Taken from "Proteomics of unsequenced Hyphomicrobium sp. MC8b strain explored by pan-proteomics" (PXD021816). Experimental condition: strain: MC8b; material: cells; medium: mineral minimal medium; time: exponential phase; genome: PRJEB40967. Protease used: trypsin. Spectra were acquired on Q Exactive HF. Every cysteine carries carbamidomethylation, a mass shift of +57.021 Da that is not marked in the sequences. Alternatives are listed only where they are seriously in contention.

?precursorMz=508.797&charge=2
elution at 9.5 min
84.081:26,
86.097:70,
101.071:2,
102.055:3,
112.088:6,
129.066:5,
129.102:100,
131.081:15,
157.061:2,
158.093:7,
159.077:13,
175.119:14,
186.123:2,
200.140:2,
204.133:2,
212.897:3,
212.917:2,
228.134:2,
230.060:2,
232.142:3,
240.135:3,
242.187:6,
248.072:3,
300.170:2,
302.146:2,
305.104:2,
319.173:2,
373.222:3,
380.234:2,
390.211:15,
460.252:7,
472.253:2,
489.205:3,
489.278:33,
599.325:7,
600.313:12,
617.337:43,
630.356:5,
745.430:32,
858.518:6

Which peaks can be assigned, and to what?
y1+ = 175.119; y2+ = 232.142; y3+ = 319.173; y4+ = 390.211; y5+ = 489.278; y6+ = 617.337; y7+ = 745.430; y7++ = 373.222; y8+ = 858.518; b2+ = 159.077; y1-NH3+ = 158.093; y3-NH3+ = 302.146; y5-NH3+ = 472.253; y6-H2O+ = 599.325; y6-NH3+ = 600.313; y6-H2O++ = 300.170; a2+ = 131.081; int(QV-CO) = 200.140; int(QV) = 228.134; int(IK) = 242.187; imm(K-NH3) = 84.081; imm(L/I) = 86.097; imm(Q) = 101.071; imm(R-NH3) = 112.088

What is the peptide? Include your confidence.
SAIKQVASGR, firm

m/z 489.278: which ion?
mz=489.278; ion=y5+; description=the last 5 residues (VASGR), charge 1+

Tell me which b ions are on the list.
b2.

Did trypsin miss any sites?
It contains 1, located after K4.

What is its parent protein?
Glutamate synthase [NADPH] large chain (SAMN04488557_0569, A0A1I7MWJ5, Hyphomicrobium facile), residues 965 to 974; number of other genes with the same peptide: 1.